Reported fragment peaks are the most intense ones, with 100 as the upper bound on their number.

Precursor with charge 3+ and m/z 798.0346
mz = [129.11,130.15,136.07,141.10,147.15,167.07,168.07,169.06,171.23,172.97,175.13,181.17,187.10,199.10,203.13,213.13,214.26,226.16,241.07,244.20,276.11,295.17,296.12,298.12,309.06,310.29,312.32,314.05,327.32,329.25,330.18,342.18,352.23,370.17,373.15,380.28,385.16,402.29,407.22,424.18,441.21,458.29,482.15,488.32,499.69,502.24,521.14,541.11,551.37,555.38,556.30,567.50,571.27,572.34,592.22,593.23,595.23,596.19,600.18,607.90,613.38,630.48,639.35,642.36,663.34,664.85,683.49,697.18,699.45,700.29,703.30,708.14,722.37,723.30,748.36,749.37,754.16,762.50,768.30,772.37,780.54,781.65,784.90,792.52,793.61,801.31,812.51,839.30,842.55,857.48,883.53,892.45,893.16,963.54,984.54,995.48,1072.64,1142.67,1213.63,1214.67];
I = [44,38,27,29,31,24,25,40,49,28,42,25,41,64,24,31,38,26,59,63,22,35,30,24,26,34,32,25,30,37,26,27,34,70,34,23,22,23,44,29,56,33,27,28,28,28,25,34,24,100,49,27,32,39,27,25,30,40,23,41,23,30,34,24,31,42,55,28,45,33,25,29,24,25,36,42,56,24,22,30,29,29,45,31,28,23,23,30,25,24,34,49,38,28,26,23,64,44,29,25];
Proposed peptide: (-17.03)-QEEAPAPTQEDAGTTEAKPEPGR
Probability correct: 99%
Runners-up: -
Modifications: cyclisation to pyroglutamate on the N-terminus
Monoisotopic mass: 2391.0826 Da
Share of listed intensity explained: 25%
Backbone bonds with an ion: 14 of 22
Species: Mus musculus
Observed mass: 2391.082 Da
Assigned peaks: y1+ 175.13, a2+ 213.13, b2+ 241.07, y3+ 329.25, a3+ 342.18, b3+ 370.17, b4-NH3+ 424.18, b4+ 441.21, y4+ 458.29, y5+ 555.38, y5+ isotope 556.30, b6-NH3+ 592.22, y13++ 664.85, y6+ 683.49, y8+ 883.53, y17++ 892.45, y9+ 984.54, y11+ 1142.67, y12+ 1213.63, y12+ isotope 1214.67

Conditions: The sample analysed here came from Mus musculus. Instrument used: Orbitrap Fusion Lumos. Fragment m/z values are accurate only to about 0.5.